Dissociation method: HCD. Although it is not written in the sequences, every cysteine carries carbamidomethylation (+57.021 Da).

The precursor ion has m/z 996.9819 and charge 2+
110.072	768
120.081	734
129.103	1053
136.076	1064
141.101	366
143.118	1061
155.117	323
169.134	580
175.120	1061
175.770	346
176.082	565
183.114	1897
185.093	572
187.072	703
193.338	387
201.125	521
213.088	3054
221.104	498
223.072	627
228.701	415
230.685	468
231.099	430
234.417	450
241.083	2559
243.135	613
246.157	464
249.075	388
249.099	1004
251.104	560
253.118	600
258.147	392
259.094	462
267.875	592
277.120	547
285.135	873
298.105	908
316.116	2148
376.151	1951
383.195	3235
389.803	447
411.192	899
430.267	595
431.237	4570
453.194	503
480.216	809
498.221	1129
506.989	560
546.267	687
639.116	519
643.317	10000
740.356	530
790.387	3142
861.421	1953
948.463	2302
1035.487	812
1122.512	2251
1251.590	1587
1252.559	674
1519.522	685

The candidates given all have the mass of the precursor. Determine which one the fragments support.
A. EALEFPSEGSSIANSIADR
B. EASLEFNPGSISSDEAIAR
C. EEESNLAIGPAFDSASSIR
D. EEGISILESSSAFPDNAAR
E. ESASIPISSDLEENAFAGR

D

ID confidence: 0.99
Assignments:
643.32  y6
431.24  y4
790.39  y7
213.09  int. PD
241.08  b2-H2O
948.46  y9
1122.51  y11
316.12  b3
861.42  y8
183.11  int. IS-H2O
498.22  b5-H2O
175.12  y1
298.11  b3-H2O
411.19  b4-H2O
1035.49  y10
120.08  Imm-F
187.07  int. EG
546.27  y5
243.14  int. LE
185.09  int. PD-CO
201.13  int. IS
246.16  y2
259.09  b2
231.10  a2
258.15  int. GIS